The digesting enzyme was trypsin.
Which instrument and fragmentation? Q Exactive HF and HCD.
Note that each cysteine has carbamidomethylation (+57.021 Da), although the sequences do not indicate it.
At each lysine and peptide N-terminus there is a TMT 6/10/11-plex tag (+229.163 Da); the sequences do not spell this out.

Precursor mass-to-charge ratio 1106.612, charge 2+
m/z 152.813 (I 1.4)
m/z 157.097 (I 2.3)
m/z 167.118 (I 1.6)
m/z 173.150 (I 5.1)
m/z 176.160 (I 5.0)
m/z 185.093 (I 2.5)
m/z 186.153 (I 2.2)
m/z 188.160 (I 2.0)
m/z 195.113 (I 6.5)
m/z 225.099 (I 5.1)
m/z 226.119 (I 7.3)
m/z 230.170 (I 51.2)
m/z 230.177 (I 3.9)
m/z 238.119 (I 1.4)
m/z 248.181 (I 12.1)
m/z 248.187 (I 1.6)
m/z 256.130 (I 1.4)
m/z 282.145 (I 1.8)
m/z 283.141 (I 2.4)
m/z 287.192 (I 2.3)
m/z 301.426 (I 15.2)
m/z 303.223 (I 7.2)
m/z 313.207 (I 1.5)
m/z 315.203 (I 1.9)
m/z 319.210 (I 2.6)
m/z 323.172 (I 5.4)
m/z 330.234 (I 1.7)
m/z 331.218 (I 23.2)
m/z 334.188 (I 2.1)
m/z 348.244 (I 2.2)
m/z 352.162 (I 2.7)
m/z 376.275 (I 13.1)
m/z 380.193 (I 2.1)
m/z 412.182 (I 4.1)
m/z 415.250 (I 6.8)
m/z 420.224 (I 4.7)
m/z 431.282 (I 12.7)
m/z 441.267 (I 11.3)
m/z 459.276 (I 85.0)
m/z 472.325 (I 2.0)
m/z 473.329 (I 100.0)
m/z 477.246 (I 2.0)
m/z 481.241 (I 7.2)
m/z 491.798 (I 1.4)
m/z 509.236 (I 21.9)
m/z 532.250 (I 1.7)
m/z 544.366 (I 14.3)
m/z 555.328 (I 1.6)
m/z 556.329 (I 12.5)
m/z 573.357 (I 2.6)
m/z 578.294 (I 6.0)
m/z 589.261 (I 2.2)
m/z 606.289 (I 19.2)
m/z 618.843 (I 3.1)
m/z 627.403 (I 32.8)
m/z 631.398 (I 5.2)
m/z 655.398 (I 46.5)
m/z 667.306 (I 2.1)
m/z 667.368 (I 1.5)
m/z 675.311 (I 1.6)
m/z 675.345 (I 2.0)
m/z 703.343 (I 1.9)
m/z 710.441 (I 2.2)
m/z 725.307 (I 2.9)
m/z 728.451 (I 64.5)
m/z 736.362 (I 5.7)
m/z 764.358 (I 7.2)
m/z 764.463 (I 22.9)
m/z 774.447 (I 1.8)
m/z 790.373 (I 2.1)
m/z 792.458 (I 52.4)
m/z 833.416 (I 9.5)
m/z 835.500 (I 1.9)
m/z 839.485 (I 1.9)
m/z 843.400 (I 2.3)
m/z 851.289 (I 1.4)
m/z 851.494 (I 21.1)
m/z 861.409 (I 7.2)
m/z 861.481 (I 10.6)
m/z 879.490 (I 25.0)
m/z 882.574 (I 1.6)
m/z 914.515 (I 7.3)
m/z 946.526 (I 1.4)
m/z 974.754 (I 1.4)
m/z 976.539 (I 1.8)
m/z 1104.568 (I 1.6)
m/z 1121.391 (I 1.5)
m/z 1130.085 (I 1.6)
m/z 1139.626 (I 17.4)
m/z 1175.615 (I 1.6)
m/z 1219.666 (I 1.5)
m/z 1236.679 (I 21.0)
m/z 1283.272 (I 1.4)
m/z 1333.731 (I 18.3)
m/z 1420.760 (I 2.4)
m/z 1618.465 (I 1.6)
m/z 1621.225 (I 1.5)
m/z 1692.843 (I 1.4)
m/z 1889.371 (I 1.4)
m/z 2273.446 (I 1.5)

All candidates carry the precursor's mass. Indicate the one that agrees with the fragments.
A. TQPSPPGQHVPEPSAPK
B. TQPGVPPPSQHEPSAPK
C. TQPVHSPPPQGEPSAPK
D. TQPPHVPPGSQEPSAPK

Answer: C, TQPVHSPPPQGEPSAPK. b and y ions that find a matching peak: 8 for A, 8 for B, 19 for C and 8 for D.

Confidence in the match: near certain
Identified fragments: int. SP-CO 157.097, int. PP-CO 167.118, int. SP 185.093, int. PP 195.113, int. HS 225.099, int. QP 226.119, intact tag 230.170, int. PSA-H2O 238.119, int. PSA 256.130, int. SPP 282.145, int. PQG 283.141, a1 303.223, int. PPQ 323.172, b1 331.218, int. PVH 334.188, y1 376.275, int. PPQG 380.193, int. PQGE 412.182, int. PPPQ 420.224, a2 431.282, b2-H2O 441.267, b2 459.276, y2 473.329, int. PPPQG 477.246, int. PPQGE 509.236, y3 544.366, b3 556.329, int. PPPQGE 606.289, y10++ 618.843, a4 627.403, y4 631.398, b4 655.398, y11++ 667.368, y5-H2O 710.441, y5 728.451, a5 764.463, b5-H2O 774.447, b5 792.458, y6-H2O 839.485, a6 851.494, b6-H2O 861.481, b6 879.490, y7 914.515, b7 976.539, y9 1139.626, y10 1236.679, y11 1333.731, y12 1420.760